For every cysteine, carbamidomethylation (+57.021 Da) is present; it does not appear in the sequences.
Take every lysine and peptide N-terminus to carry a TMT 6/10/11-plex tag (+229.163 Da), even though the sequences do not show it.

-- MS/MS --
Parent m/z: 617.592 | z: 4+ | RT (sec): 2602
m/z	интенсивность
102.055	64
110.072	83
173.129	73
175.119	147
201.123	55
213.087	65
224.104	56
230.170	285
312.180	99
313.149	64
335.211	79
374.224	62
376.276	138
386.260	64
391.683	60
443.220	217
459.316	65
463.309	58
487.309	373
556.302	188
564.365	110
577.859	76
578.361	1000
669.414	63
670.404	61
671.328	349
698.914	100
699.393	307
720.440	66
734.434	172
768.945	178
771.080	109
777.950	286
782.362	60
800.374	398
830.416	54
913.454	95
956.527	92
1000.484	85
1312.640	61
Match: SGLPDVKPSGASLEDIMHR
Confidence: 99%
Monoisotopic mass: 2466.3306 Da | Share of listed intensity explained: 87% | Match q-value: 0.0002 | Neutral mass: 2466.339 Da
What each peak is:
mz,ion
102.055,imm(E)
110.072,imm(H)
173.129,int(SL-CO)
175.119,y1+
201.123,int(SL)
213.087,int(PD)
230.170,tag ion
312.180,y2+
313.149,int(PSGA)
374.224,b2+
391.683,y6-H2O++
443.220,y3+
459.316,a3+
487.309,b3+
556.302,y4+
578.361,b7++
669.414,int(PDVK)
670.404,b9++
671.328,y5+
698.914,b10++
699.393,b5+
734.434,b11++
768.945,b12-H2O++
777.950,b12++
782.362,y6-H2O+
800.374,y6+
913.454,y7+
956.527,b15++
1000.484,y8+
1312.640,y12+

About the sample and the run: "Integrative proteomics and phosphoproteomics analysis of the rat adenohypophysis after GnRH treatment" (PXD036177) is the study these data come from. Sample organism: Rattus norvegicus. The sample: material: adenohypophysis; multiplexed conditions: negative control and GnRH (gonadorelin) treated. Digestion was done with trypsin. Data were collected with HCD fragmentation on Q Exactive HF.